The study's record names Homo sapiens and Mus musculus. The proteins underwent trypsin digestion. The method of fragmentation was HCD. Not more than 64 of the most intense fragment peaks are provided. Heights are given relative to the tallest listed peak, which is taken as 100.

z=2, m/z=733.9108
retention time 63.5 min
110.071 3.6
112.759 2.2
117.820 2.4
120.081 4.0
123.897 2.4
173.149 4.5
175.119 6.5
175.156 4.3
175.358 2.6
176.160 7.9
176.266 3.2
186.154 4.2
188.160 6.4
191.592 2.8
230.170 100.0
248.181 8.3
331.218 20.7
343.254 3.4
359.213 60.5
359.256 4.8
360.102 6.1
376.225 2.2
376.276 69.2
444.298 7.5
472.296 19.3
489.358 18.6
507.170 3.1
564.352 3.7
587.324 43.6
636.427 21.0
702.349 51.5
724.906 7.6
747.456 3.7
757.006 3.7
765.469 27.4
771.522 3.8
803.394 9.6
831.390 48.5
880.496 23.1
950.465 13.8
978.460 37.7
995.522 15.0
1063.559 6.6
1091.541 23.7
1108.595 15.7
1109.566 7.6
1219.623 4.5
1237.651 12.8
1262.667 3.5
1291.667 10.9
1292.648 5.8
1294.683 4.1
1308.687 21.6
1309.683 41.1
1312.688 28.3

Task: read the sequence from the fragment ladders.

The 2+ precursor at m/z 733.9108 corresponds to a neutral mass of 1465.807 Da.

y ions, from the C-terminus, starting at water plus a proton (19.018):
y1 376.276: +357.258 = K(+229.16)
y2 489.358: +113.082 = L/I
y3 636.427: +147.069 = F
y4 765.469: +129.042 = E
y5 880.496: +115.027 = D
y6 995.522: +115.026 = D
From the final y ion to the whole peptide (MH+): 471.29 = tentatively E + L/I, after taking off the terminal +229.16, order unknown

The b-ion series, read from the N-terminus, with a start of 1.007 (one proton):
b1 359.213: +358.206 = E with the terminal +229.16
b2 472.296: +113.083 = L/I
b3 587.324: +115.028 = D
b4 702.349: +115.025 = D
b5 831.390: +129.041 = E
b6 978.460: +147.070 = F
b7 1091.541: +113.081 = L/I
From the end of the b ladder to the whole peptide (MH+, less water): 357.26 = K(+229.16)

It matches [TMT6plex]-EIDDEFIK[TMT6plex], which is 1465.807 Da by calculation. The masses do not tell L from I, so that choice is not read from the ladders.

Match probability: 99%
Fragment assignments: {"376.276": "y1", "489.358": "y2", "636.427": "y3", "765.469": "y4", "880.496": "y5", "995.522": "y6", "359.213": "b1", "472.296": "b2", "587.324": "b3", "702.349": "b4", "831.390": "b5", "978.460": "b6", "1091.541": "b7", "747.456": "y4-H2O", "331.218": "a1", "444.298": "a2", "803.394": "a5", "950.465": "a6", "724.906": "p-H2O++", "360.102": "int. DDE", "507.170": "int. DDEF", "120.081": "immonium F", "230.170": "intact tag"}